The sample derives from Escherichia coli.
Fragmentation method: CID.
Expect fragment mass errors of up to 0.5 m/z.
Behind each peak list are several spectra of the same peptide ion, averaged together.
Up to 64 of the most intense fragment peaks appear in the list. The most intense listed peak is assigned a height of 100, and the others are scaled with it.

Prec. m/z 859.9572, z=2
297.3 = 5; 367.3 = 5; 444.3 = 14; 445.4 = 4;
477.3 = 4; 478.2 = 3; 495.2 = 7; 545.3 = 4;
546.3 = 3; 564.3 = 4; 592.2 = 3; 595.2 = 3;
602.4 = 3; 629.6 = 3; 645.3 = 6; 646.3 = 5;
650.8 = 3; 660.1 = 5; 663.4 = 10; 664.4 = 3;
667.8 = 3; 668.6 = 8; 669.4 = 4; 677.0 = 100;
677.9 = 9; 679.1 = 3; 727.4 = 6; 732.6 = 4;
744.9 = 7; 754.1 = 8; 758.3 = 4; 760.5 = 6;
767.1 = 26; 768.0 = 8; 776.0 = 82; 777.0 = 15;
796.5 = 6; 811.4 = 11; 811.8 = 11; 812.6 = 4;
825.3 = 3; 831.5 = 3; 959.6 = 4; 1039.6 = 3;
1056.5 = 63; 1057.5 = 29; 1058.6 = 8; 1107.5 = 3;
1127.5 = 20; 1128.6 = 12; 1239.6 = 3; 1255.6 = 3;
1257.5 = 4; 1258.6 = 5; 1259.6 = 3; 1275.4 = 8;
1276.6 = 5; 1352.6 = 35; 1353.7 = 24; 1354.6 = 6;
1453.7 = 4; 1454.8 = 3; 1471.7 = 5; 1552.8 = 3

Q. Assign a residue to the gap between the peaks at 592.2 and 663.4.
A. The gap is 71.2, which matches alanine (A), residue mass 71.0.

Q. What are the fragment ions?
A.
ion	m/z
y(4)	444.3
y(5)	545.3
y(10)	1056.5
y(11)	1127.5
y(12)	1255.6
y(13)	1352.6
y(13)^2	677.0
y(14)^2	727.4
y(15)^2	776.0
y(16)^2	811.8
b(4)	367.3
b(6)	592.2
b(7)	663.4
b(9)	831.5
b(13)	1275.4
b(15)	1471.7
y(10)-17	1039.6
y(15)-18^2	767.1
b(7)-18	645.3
b(13)-18	1257.5
b(13)-17	1258.6
y(4)+i	445.4
b(7)+i	664.4
y(10)+i	1057.5
y(11)+i	1128.6
b(13)-17+i	1259.6
b(13)+i	1276.6
y(13)+i	1353.7

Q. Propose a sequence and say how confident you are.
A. PAPTPQAPAQNTTPVTK (0.99)

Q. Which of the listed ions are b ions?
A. b4, b6, b7, b9, b13 and b15.

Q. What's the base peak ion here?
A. The signal at m/z 677.0 corresponds to y(13)^2, namely the last 13 residues (PQAPAQNTTPVTK), charge 2+.

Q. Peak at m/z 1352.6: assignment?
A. The m/z 1352.6 peak is y(13), meaning the last 13 residues (PQAPAQNTTPVTK), charge 1+.